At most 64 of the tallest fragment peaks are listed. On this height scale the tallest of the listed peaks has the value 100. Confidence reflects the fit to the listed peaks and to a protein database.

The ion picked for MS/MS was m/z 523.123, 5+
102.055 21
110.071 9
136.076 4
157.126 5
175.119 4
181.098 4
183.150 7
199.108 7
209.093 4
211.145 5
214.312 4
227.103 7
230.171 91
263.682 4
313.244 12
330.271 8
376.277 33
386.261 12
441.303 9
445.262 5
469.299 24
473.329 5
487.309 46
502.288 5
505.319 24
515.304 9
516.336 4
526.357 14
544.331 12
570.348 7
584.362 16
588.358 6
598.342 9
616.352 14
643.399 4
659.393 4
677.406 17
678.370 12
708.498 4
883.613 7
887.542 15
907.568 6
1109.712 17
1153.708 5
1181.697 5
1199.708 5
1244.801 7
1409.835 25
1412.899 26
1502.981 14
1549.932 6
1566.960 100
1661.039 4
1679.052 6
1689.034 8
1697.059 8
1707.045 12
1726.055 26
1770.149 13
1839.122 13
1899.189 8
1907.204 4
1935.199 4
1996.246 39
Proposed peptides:
1. EK[TMT6plex]EPEK[TMT6plex]PAK[TMT6plex]PLTAEK[TMT6plex]: 99%
Calculated mass: 2610.5768 Da; Share of listed intensity explained: 55%; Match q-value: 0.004; Observed mass: 2610.579 Da; Residues whose order the peaks leave open: E1-K2, P7-A8, P10-L11, T12-A13
Peaks accounted for: 230.17 (cleaved tag), 487.31 (b2), 1996.25 (y12), 376.28 (y1), 1412.90 (y9), 469.30 (b2-H2O), 505.32 (y2), 102.06 (a1), 1109.71 (PEK[TMT6plex]PAK[TMT6plex] internal), 677.41 (y4), 584.36 (K[TMT6plex]EP internal), 887.54 (y6), 616.35 (b3), 526.36 (K[TMT6plex]PA internal), 1770.15 (y10), 1707.05 (b9-H2O), 598.34 (b3-H2O), 1899.19 (y11), 883.61 (K[TMT6plex]PAK[TMT6plex] internal), 1244.80 (y7), 588.36 (a3), 1199.71 (b6), 1181.70 (b6-H2O), 1907.20 (a11), 1935.20 (b11), 659.39 (y4-H2O)

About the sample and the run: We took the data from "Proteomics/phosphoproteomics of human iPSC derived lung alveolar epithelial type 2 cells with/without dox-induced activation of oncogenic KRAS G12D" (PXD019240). The sample comes from Homo sapiens. Sample details: strain: iPSC line with NKX2-1 GFP and SFTPC tdTomato reporters; material: iPSC-derived alveolar epithelial type 2 cells; genotype: doxycycline-inducible KRAS G12D in AAVS1; extract: whole proteome; tmt mix: doxycycline vs vehicle. Enzymatic digestion was performed using trypsin. Acquired on Q Exactive HF-X. Multiply charged fragments may be listed at their singly charged m/z, since the data were charge-deconvoluted.